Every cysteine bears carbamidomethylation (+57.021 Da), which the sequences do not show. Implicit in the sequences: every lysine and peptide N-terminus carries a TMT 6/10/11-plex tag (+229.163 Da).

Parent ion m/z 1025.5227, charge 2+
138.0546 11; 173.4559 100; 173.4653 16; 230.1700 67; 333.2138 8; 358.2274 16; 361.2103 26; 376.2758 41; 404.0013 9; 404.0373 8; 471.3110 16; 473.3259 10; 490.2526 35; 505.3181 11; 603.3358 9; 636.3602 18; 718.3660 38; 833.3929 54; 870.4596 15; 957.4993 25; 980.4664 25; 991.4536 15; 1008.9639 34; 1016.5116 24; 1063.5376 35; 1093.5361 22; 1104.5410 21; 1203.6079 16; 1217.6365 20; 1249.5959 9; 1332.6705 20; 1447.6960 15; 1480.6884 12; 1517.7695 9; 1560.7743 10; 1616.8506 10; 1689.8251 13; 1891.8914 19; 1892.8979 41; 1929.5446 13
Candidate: MEIDDFLSSFMEK (0.90)
Theoretical neutral mass: 2049.0204 Da
Share of listed intensity explained: 55%
Cleavages seen: 11 of 12
From protein: Vacuolar protein sorting-associated protein 37A (VPS37A, Q8NEZ2)
Position in protein: 357-369
Protein's organism: Homo sapiens
Neutral mass: 2049.031 Da
Order not shown by the fragments: S9-F10
Peak assignments: 230.1700 = cleaved tag, 333.2138 = a1, 361.2103 = b1, 376.2758 = y1, 490.2526 = b2, 505.3181 = y2, 603.3358 = b3, 636.3602 = y3, 718.3660 = b4, 833.3929 = b5, 870.4596 = y5, 957.4993 = y6, 980.4664 = b6, 1016.5116 = precursor-H2O++, 1093.5361 = b7, 1217.6365 = y8, 1249.5959 = b9-H2O, 1332.6705 = y9, 1447.6960 = y10, 1560.7743 = y11, 1689.8251 = y12

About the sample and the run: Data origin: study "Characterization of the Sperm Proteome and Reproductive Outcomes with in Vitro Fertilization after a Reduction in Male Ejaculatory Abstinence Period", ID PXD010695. The sample was sourced from Homo sapiens. Recorded for this sample: material: sperm from semen; clinical group: normal. Peptides were produced with trypsin as the protease. MS2 spectra: HCD, acquired on Orbitrap Fusion.